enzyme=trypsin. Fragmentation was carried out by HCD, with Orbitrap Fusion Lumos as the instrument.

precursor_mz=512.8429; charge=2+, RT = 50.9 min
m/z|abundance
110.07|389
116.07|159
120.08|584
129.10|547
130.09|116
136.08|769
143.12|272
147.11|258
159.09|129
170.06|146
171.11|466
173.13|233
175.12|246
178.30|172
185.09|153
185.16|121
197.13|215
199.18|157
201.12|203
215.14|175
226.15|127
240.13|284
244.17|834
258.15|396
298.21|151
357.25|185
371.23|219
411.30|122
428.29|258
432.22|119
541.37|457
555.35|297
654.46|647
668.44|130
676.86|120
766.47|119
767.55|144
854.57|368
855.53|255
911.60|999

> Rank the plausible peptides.
ISGLLIALPK (confident, 99%)

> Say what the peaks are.
  147.11 y1
  244.17 y2
  357.25 y3
  428.29 y4
  541.37 y5
  654.46 y6
  767.55 y7
  911.60 y9
  201.12 b2
  258.15 b3
  371.23 b4
  668.44 b7
  129.10 y1-18
  130.09 y1-17
  226.15 y2-18
  240.13 b3-18
  173.13 a2
  143.12 internal GL-28
  171.11 internal GL
  298.21 internal LIA
  411.30 internal LLIA

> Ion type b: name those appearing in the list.
b2, b3, b4 and b7.

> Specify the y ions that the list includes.
y1, y2, y3, y4, y5, y6, y7 and y9.